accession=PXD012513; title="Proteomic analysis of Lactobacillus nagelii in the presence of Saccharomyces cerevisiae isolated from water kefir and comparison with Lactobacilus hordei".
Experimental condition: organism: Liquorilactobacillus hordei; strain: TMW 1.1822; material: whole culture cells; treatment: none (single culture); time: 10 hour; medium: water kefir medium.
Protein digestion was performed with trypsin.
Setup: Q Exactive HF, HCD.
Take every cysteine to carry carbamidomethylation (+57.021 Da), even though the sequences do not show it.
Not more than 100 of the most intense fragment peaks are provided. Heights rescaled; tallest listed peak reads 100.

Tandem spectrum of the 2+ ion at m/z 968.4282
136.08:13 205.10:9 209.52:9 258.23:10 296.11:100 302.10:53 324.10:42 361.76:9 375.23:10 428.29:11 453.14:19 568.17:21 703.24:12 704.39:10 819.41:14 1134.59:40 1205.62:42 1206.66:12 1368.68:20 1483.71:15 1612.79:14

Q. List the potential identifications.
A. CYEDYATTLDESLLDK
Chance of being right: 0.99

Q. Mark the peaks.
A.
  296.11 a2
  324.10 b2
  1205.62 y11
  1134.59 y10
  568.17 b4
  1368.68 y12
  453.14 b3
  1483.71 y13
  819.41 y7
  136.08 imm Y
  375.23 y3
  704.39 y6

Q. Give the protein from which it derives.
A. ABC transporter ATP-binding protein (BSQ49_00885, A0A3Q8CC01, Liquorilactobacillus hordei), residues 104 to 119.

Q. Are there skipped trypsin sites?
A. The peptide contains none.

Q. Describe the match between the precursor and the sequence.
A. The expected m/z is 968.4300, making the error -1.9 ppm.